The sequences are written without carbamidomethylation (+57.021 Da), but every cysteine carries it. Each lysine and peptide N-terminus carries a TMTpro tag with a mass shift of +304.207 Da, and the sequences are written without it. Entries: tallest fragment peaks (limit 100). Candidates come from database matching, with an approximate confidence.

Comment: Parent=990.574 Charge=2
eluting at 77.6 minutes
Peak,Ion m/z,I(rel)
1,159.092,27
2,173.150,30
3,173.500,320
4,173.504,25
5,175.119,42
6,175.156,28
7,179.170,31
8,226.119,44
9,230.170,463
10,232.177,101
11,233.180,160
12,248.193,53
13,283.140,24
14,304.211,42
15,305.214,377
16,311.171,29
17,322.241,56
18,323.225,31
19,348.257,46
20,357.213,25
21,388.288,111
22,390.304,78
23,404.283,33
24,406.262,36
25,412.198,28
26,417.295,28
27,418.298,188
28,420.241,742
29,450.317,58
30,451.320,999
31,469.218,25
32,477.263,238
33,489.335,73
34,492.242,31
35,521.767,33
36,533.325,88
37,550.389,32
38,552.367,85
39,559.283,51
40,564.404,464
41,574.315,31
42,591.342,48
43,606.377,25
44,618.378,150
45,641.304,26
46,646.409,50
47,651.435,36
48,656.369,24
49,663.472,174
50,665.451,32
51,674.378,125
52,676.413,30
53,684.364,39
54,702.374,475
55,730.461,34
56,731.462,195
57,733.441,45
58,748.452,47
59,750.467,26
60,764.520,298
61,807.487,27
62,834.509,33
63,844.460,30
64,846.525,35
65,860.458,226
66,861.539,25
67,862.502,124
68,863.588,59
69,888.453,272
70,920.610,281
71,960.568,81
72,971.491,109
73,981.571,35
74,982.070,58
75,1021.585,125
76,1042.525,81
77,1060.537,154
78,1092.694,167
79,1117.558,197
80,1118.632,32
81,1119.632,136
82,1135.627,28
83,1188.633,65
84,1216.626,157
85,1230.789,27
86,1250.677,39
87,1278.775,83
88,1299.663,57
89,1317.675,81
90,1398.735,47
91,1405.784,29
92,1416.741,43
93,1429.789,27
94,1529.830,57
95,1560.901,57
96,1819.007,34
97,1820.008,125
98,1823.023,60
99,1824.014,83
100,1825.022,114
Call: DGPQWTAGVTVLK (99%)
Mods: only the fixed ones | Measured neutral mass: 1979.133 Da
Peak identities: 451.320 y(1) | 420.241 b(1) | 702.374 b(4) | 564.404 y(2) | 305.214 intact tag | 764.520 y(4) | 920.610 y(6) | 888.453 b(5) | 477.263 b(2) | 860.458 a(5) | 1117.558 b(8) | 663.472 y(3) | 1092.694 y(8) | 1216.626 b(9) | 1060.537 b(7) | 674.378 a(4) | 971.491 b(6)-H2O | 1278.775 y(9) | 1042.525 b(7)-H2O | 1317.675 b(10) | 1188.633 a(9) | 863.588 y(5) | 982.070 precursor-H2O(2+)+i | 1560.901 y(12) | 1529.830 b(12) | 1299.663 b(10)-H2O | 1398.735 b(11)-H2O | 226.119 internal PQ | 1416.741 b(11) | 684.364 b(4)-H2O | 981.571 precursor-H2O(2+) | 574.315 b(3) | 412.198 internal PQW | 159.092 Imm-W | 641.304 internal PQWTAG | 469.218 internal GPQW | 357.213 internal GVTV | 283.140 internal GPQ
Probable second peptide in the scan: IAELMPGASGAEVK (2+, m/z 991.07): 489.335 b(2) | 550.389 y(2) | 618.378 b(3) | 731.462 b(4) | 750.467 y(4) | 807.487 y(5) | 862.502 b(5) | 1119.632 y(9) | 1250.677 y(10)

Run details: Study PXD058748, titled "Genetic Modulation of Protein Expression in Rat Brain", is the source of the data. Sample species: Rattus norvegicus. Experimental condition: material: whole brain. The peptides result from digestion with trypsin. Instrument: Orbitrap Fusion, HCD.